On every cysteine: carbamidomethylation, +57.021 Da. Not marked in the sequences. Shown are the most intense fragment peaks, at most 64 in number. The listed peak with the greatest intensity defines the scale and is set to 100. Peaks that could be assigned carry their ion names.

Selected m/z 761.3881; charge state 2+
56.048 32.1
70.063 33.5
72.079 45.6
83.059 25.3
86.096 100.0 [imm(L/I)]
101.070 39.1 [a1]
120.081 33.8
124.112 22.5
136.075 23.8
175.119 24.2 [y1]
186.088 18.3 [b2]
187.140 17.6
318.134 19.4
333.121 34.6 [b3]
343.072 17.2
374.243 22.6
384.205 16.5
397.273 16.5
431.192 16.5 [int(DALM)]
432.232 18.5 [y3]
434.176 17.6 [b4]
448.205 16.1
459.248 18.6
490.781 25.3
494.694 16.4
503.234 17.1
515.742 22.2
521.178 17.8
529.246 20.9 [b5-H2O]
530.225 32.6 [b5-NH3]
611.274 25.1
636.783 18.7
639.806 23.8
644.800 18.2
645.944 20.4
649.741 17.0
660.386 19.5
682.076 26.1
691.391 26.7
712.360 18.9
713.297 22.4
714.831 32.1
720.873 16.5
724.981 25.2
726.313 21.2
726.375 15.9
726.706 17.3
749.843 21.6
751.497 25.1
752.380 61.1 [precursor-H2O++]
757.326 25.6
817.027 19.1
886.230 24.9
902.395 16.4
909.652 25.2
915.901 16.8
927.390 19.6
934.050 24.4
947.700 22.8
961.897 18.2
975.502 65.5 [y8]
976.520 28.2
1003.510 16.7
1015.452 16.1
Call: QGM[Oxidation]TILDALMWAR
Confidence in the match: high
Other candidates: nothing close
Molecular formula: C66H108N18O19S2; Mass error: +9.0 ppm; Matched intensity: 28%; Bonds covered: 6 of 12; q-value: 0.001; Protein match: Succinate dehydrogenase (sdhB, I3R8D6); Taxon: Haloferax mediterranei

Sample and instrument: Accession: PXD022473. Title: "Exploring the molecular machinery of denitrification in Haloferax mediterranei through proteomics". The sample was taken from Haloferax mediterranei ATCC 33500. Sample details: strain: R-4 (ATCC 33500); material: membrane fraction (detergent micelles); genotype: wild type; treatment: anaerobic with 50 mM nitrate (denitrifying); time: 6 days anaerobic incubation; medium: 20% salt water with 0.5% yeast extract; extract: Triton X-100 solubilised membrane proteins; method: reversed-phase peptide LC, positive ESI QTOF, Auto MS/MS. enzyme=trypsin. The technique used to fragment the peptides was CID.